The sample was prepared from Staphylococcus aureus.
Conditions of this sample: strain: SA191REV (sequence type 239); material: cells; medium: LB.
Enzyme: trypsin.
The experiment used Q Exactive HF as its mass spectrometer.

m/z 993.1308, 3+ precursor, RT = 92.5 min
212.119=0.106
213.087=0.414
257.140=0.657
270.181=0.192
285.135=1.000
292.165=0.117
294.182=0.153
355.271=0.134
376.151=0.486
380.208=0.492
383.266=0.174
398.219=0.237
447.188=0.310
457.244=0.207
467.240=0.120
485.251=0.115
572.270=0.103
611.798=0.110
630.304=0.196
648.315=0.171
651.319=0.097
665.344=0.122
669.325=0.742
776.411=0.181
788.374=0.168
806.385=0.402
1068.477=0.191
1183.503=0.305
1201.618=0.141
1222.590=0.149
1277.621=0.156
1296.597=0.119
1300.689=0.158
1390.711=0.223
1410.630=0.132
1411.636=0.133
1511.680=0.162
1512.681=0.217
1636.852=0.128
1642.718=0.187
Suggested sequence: HFLSYKPDYAIMTNIDFDHPDYFK
Estimated confidence: almost certain
Chemical formula: C141H193N31O39S
Precursor error: -2.9 ppm
Share of listed intensity explained: 84%
Fragment assignments: 213.09: int. PD, 257.14: a(2), 285.14: b(2), 292.17: int. YK, 294.18: y(2), 376.15: int. PDY, 380.21: b(3)-H2O, 398.22: b(3), 447.19: int. PDYA, 457.24: y(3), 467.24: b(4)-H2O, 485.25: b(4), 572.27: y(4), 611.80: b(10)++, 630.30: b(5)-H2O, 648.32: b(5), 651.32: y(5)-H2O, 669.33: y(5), 776.41: b(6), 788.37: y(6)-H2O, 806.39: y(6), 1068.48: y(8), 1183.50: y(9), 1222.59: b(10), 1296.60: y(10), 1410.63: y(11), 1411.64: y(11) 13C, 1511.68: y(12), 1512.68: y(12) 13C, 1642.72: y(13)